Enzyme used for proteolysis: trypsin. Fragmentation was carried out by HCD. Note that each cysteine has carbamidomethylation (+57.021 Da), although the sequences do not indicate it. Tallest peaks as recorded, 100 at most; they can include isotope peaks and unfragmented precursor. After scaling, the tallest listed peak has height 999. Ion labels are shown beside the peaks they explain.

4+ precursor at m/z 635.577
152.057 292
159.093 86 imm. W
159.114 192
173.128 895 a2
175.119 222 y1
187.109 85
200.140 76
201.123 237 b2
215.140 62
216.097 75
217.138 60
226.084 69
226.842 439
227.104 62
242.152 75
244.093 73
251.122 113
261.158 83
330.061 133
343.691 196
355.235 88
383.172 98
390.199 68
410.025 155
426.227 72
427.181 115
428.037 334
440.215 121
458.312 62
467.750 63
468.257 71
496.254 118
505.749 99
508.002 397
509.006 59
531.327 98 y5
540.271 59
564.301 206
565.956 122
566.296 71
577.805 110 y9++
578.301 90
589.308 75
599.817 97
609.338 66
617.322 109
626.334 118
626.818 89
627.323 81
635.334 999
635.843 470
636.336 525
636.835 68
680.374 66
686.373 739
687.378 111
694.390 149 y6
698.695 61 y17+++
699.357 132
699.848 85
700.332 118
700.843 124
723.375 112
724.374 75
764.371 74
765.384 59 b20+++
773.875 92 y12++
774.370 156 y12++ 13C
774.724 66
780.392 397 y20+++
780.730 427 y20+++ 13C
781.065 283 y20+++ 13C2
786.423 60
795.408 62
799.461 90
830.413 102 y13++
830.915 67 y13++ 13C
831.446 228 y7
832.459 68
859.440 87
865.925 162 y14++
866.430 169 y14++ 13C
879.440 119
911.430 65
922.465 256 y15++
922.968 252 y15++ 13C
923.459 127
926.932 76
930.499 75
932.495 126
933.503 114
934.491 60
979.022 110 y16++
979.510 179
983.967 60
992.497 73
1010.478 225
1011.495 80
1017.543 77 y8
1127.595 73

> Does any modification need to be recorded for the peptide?
No, none to report.

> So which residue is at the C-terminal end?
R = arginine.

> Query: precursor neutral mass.
First m/z − 1.00728, then × 4: 2538.279 Da.

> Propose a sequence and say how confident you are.
SIASSHILALNYDHWHYSVVAR (confident)

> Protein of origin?
Nucleoside-specific channel-forming protein Tsx (tsx, P0A928), residues 235 to 256.